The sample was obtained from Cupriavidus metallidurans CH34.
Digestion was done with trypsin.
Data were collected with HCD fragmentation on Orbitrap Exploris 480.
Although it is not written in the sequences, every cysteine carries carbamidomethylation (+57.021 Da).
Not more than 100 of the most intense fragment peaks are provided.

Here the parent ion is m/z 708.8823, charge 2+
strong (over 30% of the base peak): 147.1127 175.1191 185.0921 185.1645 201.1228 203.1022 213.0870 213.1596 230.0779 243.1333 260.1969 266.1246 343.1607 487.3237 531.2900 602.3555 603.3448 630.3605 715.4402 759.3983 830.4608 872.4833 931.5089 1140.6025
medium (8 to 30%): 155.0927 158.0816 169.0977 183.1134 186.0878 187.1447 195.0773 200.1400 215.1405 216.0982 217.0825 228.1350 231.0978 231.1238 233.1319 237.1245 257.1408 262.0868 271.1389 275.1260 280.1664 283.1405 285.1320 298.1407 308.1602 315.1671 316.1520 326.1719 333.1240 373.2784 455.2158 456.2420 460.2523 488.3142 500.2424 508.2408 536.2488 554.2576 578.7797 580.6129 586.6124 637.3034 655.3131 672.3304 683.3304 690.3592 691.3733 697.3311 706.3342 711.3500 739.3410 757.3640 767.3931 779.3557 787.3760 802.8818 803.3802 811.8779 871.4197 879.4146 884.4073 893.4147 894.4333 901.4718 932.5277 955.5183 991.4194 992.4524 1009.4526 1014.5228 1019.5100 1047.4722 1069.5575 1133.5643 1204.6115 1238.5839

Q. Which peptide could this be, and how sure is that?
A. IVANM[+15.9949]LEVAGVER
Confidence: very high, 99%
Other possibilities: none

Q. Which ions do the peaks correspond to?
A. y1 (175.1191) | a2 (185.1645) | b2 (213.1596) | internal VAG (228.1350) | internal ANM[+15.9949] (333.1240) | y4 (460.2523) | y5 (531.2900) | y6 (630.3605) | y7 (759.3983) | y8 (872.4833) | y9-64 (955.5183) | b10 (1014.5228) | y9 (1019.5100) | y10-64 (1069.5575) | y10 (1133.5643) | y11-64 (1140.6025) | y11 (1204.6115)